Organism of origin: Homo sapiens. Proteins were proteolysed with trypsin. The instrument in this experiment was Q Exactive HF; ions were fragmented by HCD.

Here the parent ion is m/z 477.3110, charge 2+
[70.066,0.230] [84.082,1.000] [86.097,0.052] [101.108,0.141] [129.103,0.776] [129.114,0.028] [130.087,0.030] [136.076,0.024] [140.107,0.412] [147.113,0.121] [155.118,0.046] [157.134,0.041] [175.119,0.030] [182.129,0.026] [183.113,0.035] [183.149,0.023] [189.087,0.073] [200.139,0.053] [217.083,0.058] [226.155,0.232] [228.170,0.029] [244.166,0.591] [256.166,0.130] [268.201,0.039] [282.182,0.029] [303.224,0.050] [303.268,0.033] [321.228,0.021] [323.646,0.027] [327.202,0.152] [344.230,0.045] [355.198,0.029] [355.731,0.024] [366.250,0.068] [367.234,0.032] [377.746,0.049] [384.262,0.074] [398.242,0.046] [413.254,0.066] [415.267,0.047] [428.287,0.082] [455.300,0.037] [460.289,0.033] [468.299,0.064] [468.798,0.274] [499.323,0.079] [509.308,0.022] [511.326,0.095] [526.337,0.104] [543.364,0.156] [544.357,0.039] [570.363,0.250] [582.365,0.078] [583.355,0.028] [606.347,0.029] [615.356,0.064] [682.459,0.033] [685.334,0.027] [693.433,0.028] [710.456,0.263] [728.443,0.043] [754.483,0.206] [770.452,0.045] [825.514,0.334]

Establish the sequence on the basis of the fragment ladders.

The neutral mass of the precursor (m/z 477.3110, 2+) is 952.607 Da.

y-ion ladder, read starting at the C-terminus, from H2O plus a proton (19.018):
y1 147.113: +128.095 = K
y2 244.166: +97.053 = P
y? 428.287: +184.121 = a gap (could be A + L/I, in either order)
y? 499.323: +71.036 = A
y? 570.363: +71.040 = A
y? 754.483: +184.120 = a gap (could be A + L/I, in either order)
y? 825.514: +71.031 = A
From: last y ion; to: whole peptide (MH+); difference: 128.10 = K

b ladder as read from the N-terminus, with a proton (1.007) as the base:
b2 200.139: +199.132 = a gap (could be A + K, in either order)
b? 384.262: +184.123 = a gap (could be A + L/I, in either order)
b? 455.300: +71.038 = A
b? 526.337: +71.037 = A
b? 710.456: +184.119 = a gap (could be A + L/I, in either order)
Subtracting water and the last b ion from MH+: 225.15 = a gap (could be K + P, in either order)

Putting the steps together: KA[184.123 Da]AA[184.119 Da]PK. This is not a full sequence.

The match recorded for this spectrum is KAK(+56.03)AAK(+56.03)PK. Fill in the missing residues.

The gap of 184.123 is K(+56.03), calculated 184.121.
The gap of 184.119 is K(+56.03), calculated 184.121.
Whole peptide: calculated 952.607 Da, measured 952.607.

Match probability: 90%
Peak annotations: y1 = 147.113, y2 = 244.166, y3 = 428.287, y4 = 499.323, y5 = 570.363, y6 = 754.483, y6²⁺ = 377.746, y7 = 825.514, b2 = 200.139, b3 = 384.262, b4 = 455.300, b5 = 526.337, b6 = 710.456, b6²⁺ = 355.731, y1-H2O = 129.103, y1-NH3 = 130.087, y2-H2O = 226.155, b2-H2O = 182.129, b2-NH3 = 183.113, b3-H2O = 366.250, b3-NH3 = 367.234, b5-NH3 = 509.308, b6-NH3 = 693.433, a1 = 101.108, a6 = 682.459, precursor-H2O²⁺ = 468.299, precursor-NH3²⁺ = 468.798, int AK(+56.03)-CO = 228.170, int AK(+56.03) = 256.166, int K(+56.03)P = 282.182, int AK(+56.03)A = 327.202, int AK(+56.03)AA = 398.242, int K(+56.03)AAK(+56.03) = 511.326, immonium P = 70.066, immonium K-NH3 = 84.082